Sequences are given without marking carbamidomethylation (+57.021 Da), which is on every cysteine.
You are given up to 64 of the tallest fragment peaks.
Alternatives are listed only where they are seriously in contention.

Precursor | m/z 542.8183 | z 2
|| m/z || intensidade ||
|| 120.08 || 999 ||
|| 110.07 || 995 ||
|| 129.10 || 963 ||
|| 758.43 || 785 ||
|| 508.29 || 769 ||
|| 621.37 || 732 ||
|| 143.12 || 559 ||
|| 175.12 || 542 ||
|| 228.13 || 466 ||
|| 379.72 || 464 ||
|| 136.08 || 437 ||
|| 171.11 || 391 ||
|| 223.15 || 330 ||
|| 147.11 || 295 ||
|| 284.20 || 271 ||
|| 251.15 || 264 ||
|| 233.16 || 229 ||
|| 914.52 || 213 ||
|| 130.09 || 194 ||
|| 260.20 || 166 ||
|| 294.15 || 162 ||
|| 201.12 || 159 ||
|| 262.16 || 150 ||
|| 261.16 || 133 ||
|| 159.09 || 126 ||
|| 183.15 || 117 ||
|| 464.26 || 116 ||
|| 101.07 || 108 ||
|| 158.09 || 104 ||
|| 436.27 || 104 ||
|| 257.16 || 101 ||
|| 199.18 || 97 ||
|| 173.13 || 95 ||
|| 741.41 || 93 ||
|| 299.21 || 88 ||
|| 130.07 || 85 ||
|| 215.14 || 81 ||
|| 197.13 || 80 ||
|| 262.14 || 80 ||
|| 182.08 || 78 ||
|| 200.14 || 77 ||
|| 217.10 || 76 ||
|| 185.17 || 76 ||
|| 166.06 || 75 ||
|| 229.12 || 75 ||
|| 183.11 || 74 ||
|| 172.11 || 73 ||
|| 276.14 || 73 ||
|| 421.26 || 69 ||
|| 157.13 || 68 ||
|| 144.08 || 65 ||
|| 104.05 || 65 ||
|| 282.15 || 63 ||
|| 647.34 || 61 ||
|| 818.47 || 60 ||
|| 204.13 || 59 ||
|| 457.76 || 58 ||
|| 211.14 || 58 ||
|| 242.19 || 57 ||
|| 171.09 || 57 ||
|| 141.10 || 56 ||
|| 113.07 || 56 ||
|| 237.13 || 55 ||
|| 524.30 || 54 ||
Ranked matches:
- GLGVHISFVR (99%)
Mods: none
Monoisotopic mass: 1083.6189 Da
Precursor error: +2.9 ppm
Backbone bonds with an ion: 7 of 9
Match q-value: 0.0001
Organism: Neurospora crassa
Measured neutral mass: 1083.622 Da
Residues whose order the peaks leave open: G1-L2, F8-V9
Fragment matches:
175.12: y1
421.26: y3
508.29: y4
621.37: y5
758.43: y6
379.72: y6^2+
914.52: y8
457.76: y8^2+
171.11: b2
228.13: b3
464.26: b5
158.09: y1-17
257.16: y2-17
143.12: a2
200.14: a3
436.27: a5
173.13: int IS-28
183.11: int IS-18
201.12: int IS
223.15: int HI-28
237.13: int VH
251.15: int HI
294.15: int GVH
110.07: imm. H
120.08: imm. F

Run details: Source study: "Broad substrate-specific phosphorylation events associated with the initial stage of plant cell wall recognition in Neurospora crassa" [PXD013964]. The biological source of the sample is Neurospora crassa. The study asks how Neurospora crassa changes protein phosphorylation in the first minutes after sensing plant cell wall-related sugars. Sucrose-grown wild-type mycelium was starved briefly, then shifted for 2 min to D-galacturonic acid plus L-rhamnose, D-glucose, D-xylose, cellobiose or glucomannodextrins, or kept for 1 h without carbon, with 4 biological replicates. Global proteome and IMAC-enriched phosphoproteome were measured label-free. The sample: strain: FGSC 2489; genotype: wild type; medium: Vogel's salts, pre-grown on 2% sucrose; treatment: glucomannodextrins; dose: 2 mM; time: 2 minute. enzyme=trypsin. Spectrometer: Q Exactive.